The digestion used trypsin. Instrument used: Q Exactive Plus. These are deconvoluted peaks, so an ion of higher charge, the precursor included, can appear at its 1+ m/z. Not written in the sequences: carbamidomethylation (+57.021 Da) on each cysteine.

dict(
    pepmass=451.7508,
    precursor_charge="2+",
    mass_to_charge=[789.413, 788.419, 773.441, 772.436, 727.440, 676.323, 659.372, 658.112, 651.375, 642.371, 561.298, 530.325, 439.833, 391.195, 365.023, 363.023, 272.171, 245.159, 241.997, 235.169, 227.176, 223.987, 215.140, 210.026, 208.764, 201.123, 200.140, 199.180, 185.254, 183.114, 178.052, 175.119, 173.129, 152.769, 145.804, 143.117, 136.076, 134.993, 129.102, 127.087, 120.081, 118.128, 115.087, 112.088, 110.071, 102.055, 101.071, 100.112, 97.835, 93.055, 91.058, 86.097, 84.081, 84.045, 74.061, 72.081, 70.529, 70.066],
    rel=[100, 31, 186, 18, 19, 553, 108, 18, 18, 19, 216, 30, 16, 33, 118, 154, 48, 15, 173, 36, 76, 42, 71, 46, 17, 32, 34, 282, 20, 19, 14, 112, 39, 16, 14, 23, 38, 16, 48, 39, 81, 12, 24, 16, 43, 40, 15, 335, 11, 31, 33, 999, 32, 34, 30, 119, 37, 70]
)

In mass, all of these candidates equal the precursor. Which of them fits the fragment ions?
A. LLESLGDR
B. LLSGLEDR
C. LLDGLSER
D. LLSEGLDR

C, LLDGLSER. Matches (b and y ions) = 4 for A, 4 for B, 6 for C and 4 for D.

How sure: 90%
Fragment assignments: 175.119 -> y1, 391.195 -> y3, 561.298 -> y5, 676.323 -> y6, 789.413 -> y7, 227.176 -> b2, 199.180 -> a2, 173.129 -> internal LS-CO, 183.114 -> internal LS-H2O, 201.123 -> internal LS, 84.045 -> imm. E-H2O, 86.097 -> imm. L/I, 102.055 -> imm. E, 112.088 -> imm. R-NH3